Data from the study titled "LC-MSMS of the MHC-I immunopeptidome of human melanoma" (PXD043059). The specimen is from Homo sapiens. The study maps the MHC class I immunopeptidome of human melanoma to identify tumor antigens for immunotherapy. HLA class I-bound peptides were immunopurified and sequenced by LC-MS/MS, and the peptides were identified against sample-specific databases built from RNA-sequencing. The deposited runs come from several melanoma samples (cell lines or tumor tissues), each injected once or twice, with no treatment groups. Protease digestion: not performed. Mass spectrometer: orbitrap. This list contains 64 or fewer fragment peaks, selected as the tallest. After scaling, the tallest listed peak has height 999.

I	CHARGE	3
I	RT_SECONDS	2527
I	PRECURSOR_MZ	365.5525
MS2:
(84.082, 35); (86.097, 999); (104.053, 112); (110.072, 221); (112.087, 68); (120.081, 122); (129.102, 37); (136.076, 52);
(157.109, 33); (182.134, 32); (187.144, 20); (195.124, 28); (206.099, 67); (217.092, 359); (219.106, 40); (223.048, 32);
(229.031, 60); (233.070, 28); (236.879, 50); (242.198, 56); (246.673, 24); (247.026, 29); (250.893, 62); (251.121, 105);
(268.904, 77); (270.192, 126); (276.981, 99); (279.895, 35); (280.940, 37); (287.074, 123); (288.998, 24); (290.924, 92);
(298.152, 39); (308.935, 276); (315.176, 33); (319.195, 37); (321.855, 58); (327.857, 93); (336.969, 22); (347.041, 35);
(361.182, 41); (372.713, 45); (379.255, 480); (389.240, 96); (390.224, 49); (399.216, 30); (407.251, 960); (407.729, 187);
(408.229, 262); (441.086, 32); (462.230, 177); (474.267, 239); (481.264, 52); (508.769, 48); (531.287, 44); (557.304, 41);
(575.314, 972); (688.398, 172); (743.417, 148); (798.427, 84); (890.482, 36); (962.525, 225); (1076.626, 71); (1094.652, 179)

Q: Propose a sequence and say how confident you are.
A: RLHITGREL (almost certain, 99%)

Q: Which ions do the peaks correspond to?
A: {"imm(L/I)": 86.10, "y5": 575.31, "b3": 407.25, "a3": 379.26, "y4": 474.27, "imm(H)": 110.07, "y6": 688.40, "b2": 270.19, "b3-H2O": 389.24, "imm(R-NH3)": 112.09, "a2": 242.20, "b3-NH3": 390.22, "y5-H2O": 557.30, "int TGR": 315.18, "b3-H2O^2+": 195.12}

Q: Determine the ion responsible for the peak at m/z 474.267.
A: m/z: 474.267 | Ion: y4 | Description: the last 4 residues (GREL), charge 1+

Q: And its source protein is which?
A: NEDD8 ultimate buster 1 (NUB1, Q9Y5A7), residues 104 to 112.

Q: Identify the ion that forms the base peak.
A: That peak, m/z 86.097, is imm(L/I): the immonium ion of leucine or isoleucine.